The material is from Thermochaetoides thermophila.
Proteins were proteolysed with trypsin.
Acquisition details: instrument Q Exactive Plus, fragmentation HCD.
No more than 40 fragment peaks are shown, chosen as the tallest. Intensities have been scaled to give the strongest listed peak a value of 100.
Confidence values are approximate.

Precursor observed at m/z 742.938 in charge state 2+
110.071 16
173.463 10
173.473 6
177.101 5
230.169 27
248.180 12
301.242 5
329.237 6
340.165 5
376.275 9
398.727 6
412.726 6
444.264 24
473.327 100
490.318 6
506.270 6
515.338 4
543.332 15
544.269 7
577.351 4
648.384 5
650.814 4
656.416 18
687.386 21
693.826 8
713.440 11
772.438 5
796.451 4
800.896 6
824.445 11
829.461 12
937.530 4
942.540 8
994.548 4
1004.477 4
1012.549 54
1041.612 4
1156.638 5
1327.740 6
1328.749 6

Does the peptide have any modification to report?
Yes, list a TMT 6/10/11-plex tag on the N-terminus and a TMT 6/10/11-plex tag on K10.

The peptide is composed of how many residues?
Its length is 10 residues.

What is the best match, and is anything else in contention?
#1 [+229.1629]-VDVLGPSDPK[+229.1629], 99%

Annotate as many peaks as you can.
whole tag	230.169
a1	301.242
b1	329.237
y1	376.275
b2	444.264
y2	473.327
a3	515.338
b3	543.332
b4	656.416
b5	713.440
y5	772.438
y6	829.461
y7	942.540
b8	1012.549
y8	1041.612
y9	1156.638

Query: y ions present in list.
y1, y2, y5, y6, y7, y8 and y9.

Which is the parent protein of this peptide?
asparagine--tRNA ligase (CTHT_0017050, G0S2F5, Chaetomium thermophilum), residues 120 to 129.

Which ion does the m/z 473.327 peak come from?
m/z 473.327 is identified as y2, representing the last 2 residues (PK), charge 1+.